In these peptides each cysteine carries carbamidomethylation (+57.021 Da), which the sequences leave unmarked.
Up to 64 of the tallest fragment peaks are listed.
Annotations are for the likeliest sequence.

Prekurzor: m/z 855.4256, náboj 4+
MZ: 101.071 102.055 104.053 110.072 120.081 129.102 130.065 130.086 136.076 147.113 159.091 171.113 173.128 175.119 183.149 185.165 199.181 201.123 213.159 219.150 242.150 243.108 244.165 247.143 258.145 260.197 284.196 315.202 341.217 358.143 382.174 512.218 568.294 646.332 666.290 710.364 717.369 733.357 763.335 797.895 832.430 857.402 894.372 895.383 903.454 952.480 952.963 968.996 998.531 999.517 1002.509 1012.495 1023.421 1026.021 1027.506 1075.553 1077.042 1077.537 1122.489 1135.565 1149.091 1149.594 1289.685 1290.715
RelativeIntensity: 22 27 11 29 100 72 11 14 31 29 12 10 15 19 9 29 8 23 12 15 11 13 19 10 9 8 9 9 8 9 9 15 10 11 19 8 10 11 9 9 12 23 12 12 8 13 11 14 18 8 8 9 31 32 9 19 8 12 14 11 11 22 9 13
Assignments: 101.071 [imm. Q], 102.055 [imm. E], 104.053 [imm. M], 110.072 [imm. H], 120.081 [imm. F], 129.102 [y1-18], 130.086 [y1-17], 136.076 [imm. Y], 147.113 [y1], 171.113 [GL internal], 219.150 [VF-28 internal], 242.150 [LQ internal], 247.143 [VF internal], 358.143 [PME internal], 382.174 [b6^2+], 512.218 [b8^2+], 568.294 [y9^2+], 666.290 [b5], 717.369 [y18^3+], 763.335 [b6], 894.372 [b7], 998.531 [y8], 1023.421 [b8], 1026.021 [y17^2+], 1075.553 [y18^2+], 1122.489 [b9], 1135.565 [y9], 1149.091 [y19^2+], 1149.594 [y19^2+ isotope]
Peptide: KFM(+15.99)QDPMEVFVDDETKLTLHGLQQYYVK, probability 90%
Explained intensity: 60%
Backbone bonds with an ion: 10 of 27
Measured neutral mass: 3417.673 Da
Order taken from the database: K1-D5, D12-L19, G21-V27

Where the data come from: Sample from Homo sapiens. The sample: strain: primary erythroid progenitor (CFU-E) cells; material: whole cell lysate; clinical group: healthy donor; treatment: unstimulated, growth factor deprived; method: label-free LC-MS/MS, Q Exactive. The sample was digested using trypsin. The technique used to fragment the peptides was HCD.